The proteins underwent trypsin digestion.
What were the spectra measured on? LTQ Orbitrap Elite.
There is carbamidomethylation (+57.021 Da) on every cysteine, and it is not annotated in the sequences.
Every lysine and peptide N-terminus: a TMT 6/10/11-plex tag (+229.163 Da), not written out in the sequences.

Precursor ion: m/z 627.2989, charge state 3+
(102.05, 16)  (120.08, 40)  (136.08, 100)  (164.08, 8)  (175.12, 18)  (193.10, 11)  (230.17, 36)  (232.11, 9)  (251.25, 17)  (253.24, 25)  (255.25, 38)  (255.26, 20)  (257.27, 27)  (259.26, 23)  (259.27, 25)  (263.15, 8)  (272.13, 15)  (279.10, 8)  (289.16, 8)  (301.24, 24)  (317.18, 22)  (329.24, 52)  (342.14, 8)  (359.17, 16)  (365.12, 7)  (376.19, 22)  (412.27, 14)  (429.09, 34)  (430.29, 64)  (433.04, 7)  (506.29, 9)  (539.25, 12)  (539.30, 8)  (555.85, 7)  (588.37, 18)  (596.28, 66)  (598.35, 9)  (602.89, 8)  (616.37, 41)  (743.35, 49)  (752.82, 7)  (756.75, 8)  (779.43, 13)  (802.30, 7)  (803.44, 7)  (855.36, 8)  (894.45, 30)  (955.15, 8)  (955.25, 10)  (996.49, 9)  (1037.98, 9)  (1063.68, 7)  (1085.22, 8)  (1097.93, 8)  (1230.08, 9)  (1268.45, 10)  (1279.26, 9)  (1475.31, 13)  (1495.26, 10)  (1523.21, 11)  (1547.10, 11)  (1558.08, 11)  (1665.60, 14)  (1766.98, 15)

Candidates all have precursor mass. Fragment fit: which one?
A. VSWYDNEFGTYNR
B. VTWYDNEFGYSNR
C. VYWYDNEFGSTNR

B.

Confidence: 99%
What each peak is:
* 175.12 = y1 +R
* 289.16 = y2 +N
* 376.19 = y3 +S
* 539.25 = y4 +Y
* 596.28 = y5 +G
* 743.35 = y6 +F
* 329.24 = b1 +V
* 430.29 = b2 +T
* 616.37 = b3 +W
* 779.43 = b4 +Y
* 894.45 = b5 +D
* 272.13 = y2-NH3
* 359.17 = y3-NH3
* 855.36 = y7-NH3
* 412.27 = b2-H2O
* 598.35 = b3-H2O
* 301.24 = a1
* 588.37 = a3
* 279.10 = internal YD
* 102.05 = immonium E
* 120.08 = immonium F
* 136.08 = immonium Y
* 230.17 = cleaved tag